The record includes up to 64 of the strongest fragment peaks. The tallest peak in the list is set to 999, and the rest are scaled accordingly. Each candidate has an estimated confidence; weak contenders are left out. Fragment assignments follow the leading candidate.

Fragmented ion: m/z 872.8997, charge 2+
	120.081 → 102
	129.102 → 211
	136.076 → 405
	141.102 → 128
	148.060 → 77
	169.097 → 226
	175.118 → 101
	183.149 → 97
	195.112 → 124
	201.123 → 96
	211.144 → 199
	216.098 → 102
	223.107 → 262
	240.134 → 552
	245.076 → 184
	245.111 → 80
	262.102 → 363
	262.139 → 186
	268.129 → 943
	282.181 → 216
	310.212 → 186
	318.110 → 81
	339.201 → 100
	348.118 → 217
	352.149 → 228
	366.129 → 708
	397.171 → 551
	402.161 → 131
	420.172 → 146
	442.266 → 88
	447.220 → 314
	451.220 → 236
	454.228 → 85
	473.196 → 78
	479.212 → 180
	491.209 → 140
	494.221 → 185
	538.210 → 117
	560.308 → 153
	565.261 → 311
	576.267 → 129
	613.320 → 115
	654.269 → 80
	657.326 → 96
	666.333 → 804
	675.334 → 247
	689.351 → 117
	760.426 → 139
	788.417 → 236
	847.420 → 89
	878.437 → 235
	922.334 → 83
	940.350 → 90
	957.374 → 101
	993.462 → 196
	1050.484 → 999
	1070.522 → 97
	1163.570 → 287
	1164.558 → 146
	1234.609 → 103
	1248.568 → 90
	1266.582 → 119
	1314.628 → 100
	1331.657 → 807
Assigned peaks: 366.129 = b3, 136.076 = imm(Y), 262.102 = y2, 223.107 = a2, 451.220 = a4, 788.417 = b7, 348.118 = b3-H2O, 310.212 = int(PLV), 245.076 = y2-NH3, 479.212 = b4, 420.172 = y4, 491.209 = y5, 760.426 = a7, 402.161 = y4-H2O, 576.267 = b5, 1266.582 = y12, 689.351 = b6, 613.320 = int(PLVSTD), 957.374 = y9, 940.350 = y9-NH3, 1248.568 = y12-H2O, 654.269 = y6, 473.196 = y5-H2O, 148.060 = y1
Best match: YSDLPLVSTDYAGTNE
Confidence in the match: 0.99
Formula: C76H113N17O30
Precursor mass error: +0.5 ppm
Explained intensity: 31%
Specificity: one end was not made by the enzyme

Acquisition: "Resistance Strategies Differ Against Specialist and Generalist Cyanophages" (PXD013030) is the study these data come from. Sample details: organism: Synechococcus; treatment: cyanophage infection. For digestion, trypsin was used. MS instrument: Q Exactive | fragmentation: HCD.